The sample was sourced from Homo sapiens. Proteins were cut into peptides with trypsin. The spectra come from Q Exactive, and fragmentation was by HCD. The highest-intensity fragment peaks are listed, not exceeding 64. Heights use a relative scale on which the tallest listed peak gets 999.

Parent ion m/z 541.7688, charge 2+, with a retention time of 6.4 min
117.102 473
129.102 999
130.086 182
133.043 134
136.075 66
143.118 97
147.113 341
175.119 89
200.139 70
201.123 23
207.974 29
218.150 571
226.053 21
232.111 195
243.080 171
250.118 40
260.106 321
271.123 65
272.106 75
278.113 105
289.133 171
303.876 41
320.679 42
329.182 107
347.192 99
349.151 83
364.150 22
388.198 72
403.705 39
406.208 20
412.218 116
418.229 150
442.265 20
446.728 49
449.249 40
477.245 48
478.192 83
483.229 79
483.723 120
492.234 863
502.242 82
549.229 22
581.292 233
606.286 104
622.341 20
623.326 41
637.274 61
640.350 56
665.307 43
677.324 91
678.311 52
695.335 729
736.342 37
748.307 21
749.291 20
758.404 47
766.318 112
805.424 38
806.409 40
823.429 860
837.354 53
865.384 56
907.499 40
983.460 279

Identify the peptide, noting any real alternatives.
VC(+57.02)KNYAEAK (confidence 0.99)

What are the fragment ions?
129.102  y1-H2O
130.086  y1-NH3
133.043  Imm-C(cam)
136.075  Imm-Y
147.113  y1
200.139  y2-H2O
201.123  y2-NH3
218.150  y2
232.111  a2
250.118  NY-CO internal
260.106  b2
278.113  NY internal
289.133  C(+57.02)K internal
329.182  y3-H2O
347.192  y3
349.151  NYA internal
364.150  YAE internal
388.198  b3
403.705  y7-NH3++
406.208  KNY internal
412.218  y7++
418.229  y4
477.245  KNYA internal
478.192  NYAE internal
483.229  y8-H2O++
483.723  y8-NH3++
492.234  y8++
502.242  b4
581.292  y5
665.307  b5
677.324  y6-H2O
678.311  y6-NH3
695.335  y6
736.342  b6
805.424  y7-H2O
806.409  y7-NH3
823.429  y7
865.384  b7
983.460  y8

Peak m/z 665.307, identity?
The ion b5 accounts for m/z 665.307: the first 5 residues (VCKNY), charge 1+.

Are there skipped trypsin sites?
The peptide has 1, after K3.

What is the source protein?
Albumin (ALB, P02768), residues 339 to 347.